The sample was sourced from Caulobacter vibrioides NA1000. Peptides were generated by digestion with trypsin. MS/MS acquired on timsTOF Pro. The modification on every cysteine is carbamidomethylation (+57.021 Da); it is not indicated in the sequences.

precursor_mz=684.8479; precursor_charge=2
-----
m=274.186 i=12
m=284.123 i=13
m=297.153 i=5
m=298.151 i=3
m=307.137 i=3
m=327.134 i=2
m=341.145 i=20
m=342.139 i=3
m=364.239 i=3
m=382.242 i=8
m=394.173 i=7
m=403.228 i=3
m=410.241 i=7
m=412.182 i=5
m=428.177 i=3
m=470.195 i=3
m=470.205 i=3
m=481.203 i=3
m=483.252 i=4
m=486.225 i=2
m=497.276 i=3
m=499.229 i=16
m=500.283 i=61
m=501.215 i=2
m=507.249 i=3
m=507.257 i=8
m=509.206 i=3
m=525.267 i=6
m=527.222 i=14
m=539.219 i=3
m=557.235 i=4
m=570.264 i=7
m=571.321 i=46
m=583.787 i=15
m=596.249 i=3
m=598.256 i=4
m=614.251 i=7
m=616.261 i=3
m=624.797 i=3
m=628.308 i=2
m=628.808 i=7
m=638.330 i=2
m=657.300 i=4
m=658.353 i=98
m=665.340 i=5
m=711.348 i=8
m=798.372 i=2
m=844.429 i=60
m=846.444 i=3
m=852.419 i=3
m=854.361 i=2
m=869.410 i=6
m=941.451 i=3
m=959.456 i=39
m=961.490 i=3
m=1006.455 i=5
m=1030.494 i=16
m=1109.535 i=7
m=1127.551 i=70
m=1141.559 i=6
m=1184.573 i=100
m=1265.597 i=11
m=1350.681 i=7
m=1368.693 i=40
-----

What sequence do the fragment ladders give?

The precursor ion at m/z 684.8479 carries charge 2+, so its neutral mass is 1367.681 Da.

y-ion series, C-terminus onward, starting at 19.018 (water plus a proton):
y2 274.186: +255.168 = a mass that would fit R + V
y3 403.228: +129.042 = E
y4 500.283: +97.055 = P
y5 571.321: +71.038 = A
y6 658.353: +87.032 = S
y7 844.429: +186.076 = W
y8 959.456: +115.027 = D
y9 1030.494: +71.038 = A
y10 1127.551: +97.057 = P
y11 1184.573: +57.022 = G
What remains between the final y ion and the whole peptide (MH+)? 184.12 = a mass that would fit A + L/I

b series read N-terminus first; origin at a proton (1.007):
b(n) 410.241: +409.234 = unidentified residues
b(n) 525.267: +115.026 = D
b(n) 711.348: +186.081 = W
b(n) 798.372: +87.024 = S
b(n) 869.410: +71.038 = A

These singly charged ions give only part of the sequence: <gap 184.12>GPADWSAPE<gap 255.168>.

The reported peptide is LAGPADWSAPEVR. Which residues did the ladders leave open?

- LA: calculated 184.121, observed 184.12
- VR: calculated 255.170, observed 255.168
Total: 1367.683 Da calculated, 1367.681 Da from the precursor.

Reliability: 0.99
Matched peaks:
274.186	y2
284.123	internal-PAD
297.153	internal-AGPA
341.145	internal-GPAD
382.242	a5
403.228	y3
410.241	b5
470.205	internal-PADW
483.252	y4-NH3
500.283	y4
507.257	b6-H2O
525.267	b6
557.235	internal-PADWS
571.321	y5
583.787	y11-H2O(2+)
628.308	y12(2+)
658.353	y6
711.348	b7
798.372	b8
844.429	y7
869.410	b9
941.451	y8-H2O
959.456	y8
1030.494	y9
1109.535	y10-H2O
1127.551	y10
1184.573	y11
1368.693	prec